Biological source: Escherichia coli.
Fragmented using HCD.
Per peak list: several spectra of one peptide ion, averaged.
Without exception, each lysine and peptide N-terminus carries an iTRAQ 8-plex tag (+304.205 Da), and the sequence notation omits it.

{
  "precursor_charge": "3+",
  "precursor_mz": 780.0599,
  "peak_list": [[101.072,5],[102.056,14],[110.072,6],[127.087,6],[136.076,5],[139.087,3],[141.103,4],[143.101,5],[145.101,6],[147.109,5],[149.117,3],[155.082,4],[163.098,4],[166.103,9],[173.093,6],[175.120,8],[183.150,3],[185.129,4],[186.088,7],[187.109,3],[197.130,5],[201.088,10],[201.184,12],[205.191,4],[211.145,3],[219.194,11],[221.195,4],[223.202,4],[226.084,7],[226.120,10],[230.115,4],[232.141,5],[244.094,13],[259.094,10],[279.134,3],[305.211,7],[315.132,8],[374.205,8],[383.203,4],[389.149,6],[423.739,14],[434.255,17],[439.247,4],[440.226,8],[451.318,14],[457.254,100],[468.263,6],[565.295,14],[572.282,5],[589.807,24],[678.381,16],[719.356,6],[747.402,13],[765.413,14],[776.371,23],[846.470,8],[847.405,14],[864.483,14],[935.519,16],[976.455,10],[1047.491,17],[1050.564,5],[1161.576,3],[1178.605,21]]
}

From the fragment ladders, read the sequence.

With m/z 780.0599 and charge 3+, the precursor has a neutral mass of 2337.158 Da.

y ions read from the C-terminal end; the starting point is water plus a proton (19.018):
y1 175.120: +156.102 = R
y2 232.141: +57.021 = G
y4 457.254: +225.113 = maybe P + Q; order not shown
y5 572.282: +115.028 = D
y6 719.356: +147.074 = F
y7 776.371: +57.015 = G
y8 847.405: +71.034 = A
y9 976.455: +129.050 = E
y10 1047.491: +71.036 = A
Gap between the last y ion and the whole peptide (MH+): 1290.67 = an unread stretch

b series | from N-terminus | start H+ (1.007):
b1 434.255: +433.248 = E with the terminal +304.21
b2 565.295: +131.040 = M
b3 678.381: +113.086 = L/I
b4 765.413: +87.032 = S
b5 864.483: +99.070 = V
b6 935.519: +71.036 = A
b8 1178.605: +243.086 = maybe D + Q, or E + N, or G + W; order not shown

The complement of y 1047.491 lies 113.08 from b 1178.605: L/I

These steps get as far as EMLSVA[243.086 Da]LAEAGFD[225.113 Da]GR, leaving the gaps open. Mass does not tell L from I, so L stands for either.

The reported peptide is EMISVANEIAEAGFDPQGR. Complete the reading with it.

243.086 Da is NE, whose residues add up to 243.086.
225.113 Da is PQ, whose residues add up to 225.111.
Its calculated mass is 2337.158 Da, and the precursor gives 2337.158.

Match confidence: 0.99
Fragment assignments:
mz,ion
101.07,Q immonium
102.06,E immonium
173.09,int(AE-CO)
175.12,y1
185.13,int(IA)
186.09,int(AN)
187.11,int(SV)
201.09,int(AE)
226.08,int(NE-H2O)
226.12,int(PQ)
232.14,y2
244.09,int(NE)
305.21,cleaved tag
315.13,int(ANE)
434.26,b1
439.25,y4-H2O
440.23,y4-NH3
457.25,y4
565.30,b2
572.28,y5
678.38,b3
719.36,y6
747.40,b4-H2O
765.41,b4
776.37,y7
846.47,b5-H2O
847.41,y8
864.48,b5
935.52,b6
976.46,y9
1047.49,y10
1161.58,b8-NH3
1178.61,b8